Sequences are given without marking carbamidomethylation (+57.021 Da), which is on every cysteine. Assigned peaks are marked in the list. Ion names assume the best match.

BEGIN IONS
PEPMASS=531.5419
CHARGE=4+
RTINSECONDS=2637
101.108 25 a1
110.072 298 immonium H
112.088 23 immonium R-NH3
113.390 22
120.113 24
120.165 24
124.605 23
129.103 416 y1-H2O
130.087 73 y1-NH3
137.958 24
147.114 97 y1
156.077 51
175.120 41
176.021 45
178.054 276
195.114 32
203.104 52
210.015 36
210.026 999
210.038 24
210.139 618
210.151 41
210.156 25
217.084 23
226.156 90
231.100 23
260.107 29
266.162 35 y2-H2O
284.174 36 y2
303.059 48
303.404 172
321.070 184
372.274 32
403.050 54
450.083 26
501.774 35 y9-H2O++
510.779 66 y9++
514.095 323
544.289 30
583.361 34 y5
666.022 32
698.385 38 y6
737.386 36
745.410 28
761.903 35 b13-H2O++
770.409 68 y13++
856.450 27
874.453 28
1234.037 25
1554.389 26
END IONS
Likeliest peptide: KTEPKPERHPPQDSVLHK [90%]
PTMs: none | Calculated mass: 2122.1283 Da | Error: +4.8 ppm | Explained intensity: 26% | Bonds covered: 6 of 17 | From protein: MICOS complex subunit (Mic26-27, Q9VEY5) | Order not shown by the fragments: K1-K5, P6-H9, P10-Q12, S14-L16

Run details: In terms of species, the sample is from Drosophila melanogaster. Protease: trypsin. MS/MS fragmentation: HCD.